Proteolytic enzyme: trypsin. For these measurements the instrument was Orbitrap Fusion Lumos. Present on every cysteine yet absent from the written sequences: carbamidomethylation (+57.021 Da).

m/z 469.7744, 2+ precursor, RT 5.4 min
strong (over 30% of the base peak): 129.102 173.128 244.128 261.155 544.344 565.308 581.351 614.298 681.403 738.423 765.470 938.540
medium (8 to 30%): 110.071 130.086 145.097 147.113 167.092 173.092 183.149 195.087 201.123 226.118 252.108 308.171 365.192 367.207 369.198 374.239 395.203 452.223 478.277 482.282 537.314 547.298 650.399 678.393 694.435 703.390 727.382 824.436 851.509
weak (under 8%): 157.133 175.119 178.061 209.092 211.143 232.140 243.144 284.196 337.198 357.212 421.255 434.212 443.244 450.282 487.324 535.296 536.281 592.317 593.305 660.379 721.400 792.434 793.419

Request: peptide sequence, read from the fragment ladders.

The precursor appears at m/z 469.7744 with charge 2+; its neutral mass is 937.534 Da.

y ions in order from the C-terminus, measured from water plus a proton (19.018):
y1 147.113: +128.095 = K
y2 261.155: +114.042 = N
y3 374.239: +113.084 = L/I
y4 487.324: +113.085 = L/I
y5 544.344: +57.020 = G
y6 681.403: +137.059 = H
y7 738.423: +57.020 = G
y8 851.509: +113.086 = L/I
MH+ minus the last y ion: 87.03 = S

Take a proton (1.007) as the start and read the b series from the N-terminus:
b2 201.123: +200.116 = maybe L/I + S, or T + V; order not shown
b4 395.203: +194.080 = maybe G + H; order not shown
b5 452.223: +57.020 = G
b6 565.308: +113.085 = L/I
b7 678.393: +113.085 = L/I
b8 792.434: +114.041 = N
Remaining mass between the last b ion and MH+ - H2O: 128.10 = K

The assignment is SLGHGLINK, and calculation gives its mass as 937.535 Da. Telling L from I takes more than these masses.

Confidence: 0.99
Ions assigned: 147.113 y1; 261.155 y2; 374.239 y3; 487.324 y4; 544.344 y5; 681.403 y6; 738.423 y7; 851.509 y8; 201.123 b2; 395.203 b4; 452.223 b5; 565.308 b6; 678.393 b7; 792.434 b8; 129.102 y1-H2O; 130.086 y1-NH3; 243.144 y2-H2O; 244.128 y2-NH3; 357.212 y3-NH3; 721.400 y7-NH3; 434.212 b5-H2O; 547.298 b6-H2O; 660.379 b7-H2O; 173.128 a2; 367.207 a4; 537.314 a6; 650.399 a7; 938.540 prec; 167.092 internal GH-CO; 195.087 internal GH; 252.108 internal GHG; 284.196 internal GLI; 308.171 internal LGH; 365.192 internal LGHG; 421.255 internal HGLI; 110.071 Imm-H
Probably mixed in: TAALVLHGR (2+, m/z 469.28): 173.092 b2; 175.119 y1; 232.140 y2; 369.198 y3; 482.282 y4; 581.351 y5; 694.435 y6; 765.470 y7